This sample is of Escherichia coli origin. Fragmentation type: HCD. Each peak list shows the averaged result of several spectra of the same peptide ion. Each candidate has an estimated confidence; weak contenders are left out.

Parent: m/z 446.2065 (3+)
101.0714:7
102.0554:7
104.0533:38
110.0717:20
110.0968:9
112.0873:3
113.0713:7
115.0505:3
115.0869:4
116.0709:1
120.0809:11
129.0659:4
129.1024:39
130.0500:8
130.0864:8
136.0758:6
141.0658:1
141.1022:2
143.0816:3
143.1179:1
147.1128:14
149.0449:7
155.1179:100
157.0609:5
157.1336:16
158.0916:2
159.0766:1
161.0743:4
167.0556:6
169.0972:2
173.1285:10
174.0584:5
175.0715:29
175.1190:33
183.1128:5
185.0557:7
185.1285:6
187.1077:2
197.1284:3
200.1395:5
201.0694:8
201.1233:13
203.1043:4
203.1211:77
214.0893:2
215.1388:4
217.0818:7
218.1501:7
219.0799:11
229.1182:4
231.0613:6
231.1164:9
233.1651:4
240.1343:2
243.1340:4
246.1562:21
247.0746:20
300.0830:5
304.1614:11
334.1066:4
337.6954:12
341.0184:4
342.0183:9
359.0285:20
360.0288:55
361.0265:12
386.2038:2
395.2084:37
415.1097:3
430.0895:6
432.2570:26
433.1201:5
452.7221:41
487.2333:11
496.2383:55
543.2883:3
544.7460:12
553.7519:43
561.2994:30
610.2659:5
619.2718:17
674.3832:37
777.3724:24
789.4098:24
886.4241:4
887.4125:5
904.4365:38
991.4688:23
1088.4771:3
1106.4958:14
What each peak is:
- y1 +R, 175.1190
- y2 +E, 304.1614
- y3 +K, 432.2570
- y4 +E, 561.2994
- y5 +L, 674.3832
- y5²⁺, 337.6954
- y6 +D, 789.4098
- y6²⁺, 395.2084
- y7 +N[Deamidated], 904.4365
- y7²⁺, 452.7221
- y8 +S, 991.4688
- y8²⁺, 496.2383
- y9 +D, 1106.4958
- y9²⁺, 553.7519
- y10²⁺ +M, 619.2718
- b2 +VM, 231.1164
- y1-NH3, 158.0916
- y4-H2O, 543.2883
- y6-H2O²⁺, 386.2038
- y7-H2O, 886.4241
- y7-NH3, 887.4125
- y8-H2O²⁺, 487.2333
- y9-H2O, 1088.4771
- y9-H2O²⁺, 544.7460
- y10-H2O²⁺, 610.2659
- a2, 203.1211
- int DL-CO, 201.1233
- int LE-CO, 215.1388
- int MD-CO, 219.0799
- int DL, 229.1182
- int N[Deamidated]D, 231.0613
- int LE, 243.1340
- int MD, 247.0746
- int MDS, 334.1066
- int DSN[Deamidated]D, 433.1201
- Imm-E, 102.0554
- Imm-M, 104.0533
- Imm-R-NH3, 112.0873
Candidates, best first: {"VMDSN[Deamidated]DLEKER": "very high"}
Modified residues: deamidation on N5
Molecular formula: C53H89N15O23S
Theoretical neutral mass: 1335.5976 Da
Matched intensity: 56%
Backbone bonds with an ion: 10 of 10